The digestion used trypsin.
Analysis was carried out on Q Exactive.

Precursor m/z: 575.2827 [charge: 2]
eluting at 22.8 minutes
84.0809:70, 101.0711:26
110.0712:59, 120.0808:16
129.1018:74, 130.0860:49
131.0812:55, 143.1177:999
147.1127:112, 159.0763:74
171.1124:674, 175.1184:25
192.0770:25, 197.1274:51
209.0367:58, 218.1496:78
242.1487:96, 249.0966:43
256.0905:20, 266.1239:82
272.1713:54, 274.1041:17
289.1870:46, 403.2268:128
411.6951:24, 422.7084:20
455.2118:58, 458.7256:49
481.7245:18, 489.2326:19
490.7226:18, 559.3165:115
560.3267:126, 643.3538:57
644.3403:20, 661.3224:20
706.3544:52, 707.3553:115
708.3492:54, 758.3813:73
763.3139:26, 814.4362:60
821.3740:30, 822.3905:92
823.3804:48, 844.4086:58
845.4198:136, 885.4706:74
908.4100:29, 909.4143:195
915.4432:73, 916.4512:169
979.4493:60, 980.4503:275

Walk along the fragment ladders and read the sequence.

For precursor m/z 575.2827 and charge 2+: neutral mass 1148.551 Da.

y series, read from the C-terminus, starting from water plus a proton (19.018):
y1 147.1127: +128.0949 = K
y2 218.1496: +71.0369 = A
y3 289.1870: +71.0374 = A
y4 403.2268: +114.0398 = N
y(n) 559.3165: +156.0897 = perhaps R, or G + V (order unknown)
y(n) 706.3544: +147.0379 = M(+15.99)
y(n) 821.3740: +115.0196 = D
y(n) 908.4100: +87.0360 = S
y(n) 979.4493: +71.0393 = A
Spacing between the final y ion and MH+: 170.11 = perhaps A + V, or G + L/I (order unknown)

Starting from a proton (1.007), the b series reads from the N-terminus:
b2 171.1124: +170.1051 = perhaps A + V, or G + L/I (order unknown)
b3 242.1487: +71.0363 = A

The steps fix <gap 170.1051>ASDM(+15.99)<gap 156.0897>NAAK, where a mass stands for residues that they leave open.

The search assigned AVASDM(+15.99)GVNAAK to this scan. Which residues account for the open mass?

- AV: calculated 170.106, observed 170.1051
- GV: calculated 156.090, observed 156.0897
Calculated mass 1148.550 Da; observed 1148.551 Da.

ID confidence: 0.99
Peak labels: 143.1177 [a2], 171.1124 [b2], 403.2268 [y4], 559.3165 [y6], 147.1127 [y1], 242.1487 [b3], 218.1496 [y2], 159.0763 [internal AS], 129.1018 [y1-H2O], 84.0809 [immonium K-NH3], 979.4493 [y10], 844.4086 [y9-CH4SO], 131.0812 [internal AS-CO], 706.3544 [y7], 130.0860 [y1-NH3], 289.1870 [y3], 821.3740 [y8], 908.4100 [y9], 256.0905 [internal ASD-H2O], 274.1041 [internal ASD]